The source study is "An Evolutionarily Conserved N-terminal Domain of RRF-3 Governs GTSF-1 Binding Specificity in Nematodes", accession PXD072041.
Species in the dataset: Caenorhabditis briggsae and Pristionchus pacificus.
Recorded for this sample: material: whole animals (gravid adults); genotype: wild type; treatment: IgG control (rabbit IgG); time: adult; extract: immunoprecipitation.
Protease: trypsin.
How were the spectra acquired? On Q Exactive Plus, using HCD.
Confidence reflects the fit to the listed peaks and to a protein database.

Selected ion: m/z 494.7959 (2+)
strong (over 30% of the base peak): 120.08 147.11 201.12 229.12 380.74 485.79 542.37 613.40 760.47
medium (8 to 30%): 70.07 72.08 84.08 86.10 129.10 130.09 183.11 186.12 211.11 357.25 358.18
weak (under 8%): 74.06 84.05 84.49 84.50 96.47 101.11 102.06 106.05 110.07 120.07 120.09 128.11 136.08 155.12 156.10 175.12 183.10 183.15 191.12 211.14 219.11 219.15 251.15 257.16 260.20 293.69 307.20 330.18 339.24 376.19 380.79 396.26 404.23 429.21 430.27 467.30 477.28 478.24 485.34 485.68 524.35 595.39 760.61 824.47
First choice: EVFAGKPIK
Reliability: very strong
Calculated mass: 987.5753 Da
Precursor mass error: +2.0 ppm
Protein: Translocon-associated protein subunit alpha (WBGene00204471, A0A2A6CC55)
Species: Pristionchus pacificus
Measured neutral mass: 987.577 Da
Order not shown by the fragments: none
Annotation: 201.12 a2+, 760.47 y7+, 120.08 imm. F, 485.79 precursor-H2O++, 380.74 y7++, 613.40 y6+, 229.12 b2+, 542.37 y5+, 147.11 y1+, 357.25 y3+, 129.10 y1-H2O+, 358.18 b3-H2O+, 72.08 imm. V, 211.11 b2-H2O+, 186.12 int GK, 86.10 imm. L/I, 130.09 y1-NH3+, 84.08 imm. K-NH3, 70.07 imm. P, 102.06 a1+, 191.12 int FA-CO, 307.20 y6++, 219.11 int FA, 430.27 y8++, 376.19 b3+, 183.15 int PI-CO, 404.23 int FAGK, 84.05 imm. E-H2O, 429.21 b4-H2O+, 485.34 y4+, 339.24 y3-H2O+, 260.20 y2+, 824.47 b8-H2O+, 211.14 int PI, 257.16 int AGK, 396.26 int GKPI, 101.11 imm. K